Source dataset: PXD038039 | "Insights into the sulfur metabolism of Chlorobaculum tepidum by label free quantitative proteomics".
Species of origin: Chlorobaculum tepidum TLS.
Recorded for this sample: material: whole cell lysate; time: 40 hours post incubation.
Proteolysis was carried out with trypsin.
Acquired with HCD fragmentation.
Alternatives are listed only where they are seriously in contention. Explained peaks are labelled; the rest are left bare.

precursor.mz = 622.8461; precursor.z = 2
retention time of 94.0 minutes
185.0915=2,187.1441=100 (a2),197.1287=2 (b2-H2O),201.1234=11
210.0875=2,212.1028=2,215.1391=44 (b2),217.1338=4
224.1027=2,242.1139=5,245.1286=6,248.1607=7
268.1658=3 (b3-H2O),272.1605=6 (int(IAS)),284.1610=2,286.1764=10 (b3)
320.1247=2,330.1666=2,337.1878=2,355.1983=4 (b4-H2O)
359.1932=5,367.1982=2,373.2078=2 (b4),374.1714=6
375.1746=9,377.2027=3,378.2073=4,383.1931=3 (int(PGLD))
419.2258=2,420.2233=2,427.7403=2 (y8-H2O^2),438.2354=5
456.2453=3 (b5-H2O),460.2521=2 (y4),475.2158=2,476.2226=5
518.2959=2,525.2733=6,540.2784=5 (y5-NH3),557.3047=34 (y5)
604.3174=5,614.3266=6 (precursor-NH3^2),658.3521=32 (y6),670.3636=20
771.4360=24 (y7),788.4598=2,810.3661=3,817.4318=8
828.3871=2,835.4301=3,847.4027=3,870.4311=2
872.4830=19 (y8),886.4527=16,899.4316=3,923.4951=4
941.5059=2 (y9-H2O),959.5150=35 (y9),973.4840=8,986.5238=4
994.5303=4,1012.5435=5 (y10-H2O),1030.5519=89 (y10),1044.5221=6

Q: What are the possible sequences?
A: TIASTITPGLDR - 99%

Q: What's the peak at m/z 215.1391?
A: mz=215.1391; ion=b2; description=the first 2 residues (TI), charge 1+

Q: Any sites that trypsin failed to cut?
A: No.

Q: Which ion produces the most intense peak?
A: At m/z 187.1441 the ion is a2, which denotes the first 2 residues (TI), charge 1+, minus CO.

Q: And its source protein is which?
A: Chlorobiumquinone synthase BchC related protein (CT1197, Q8KD57), residues 35 to 46.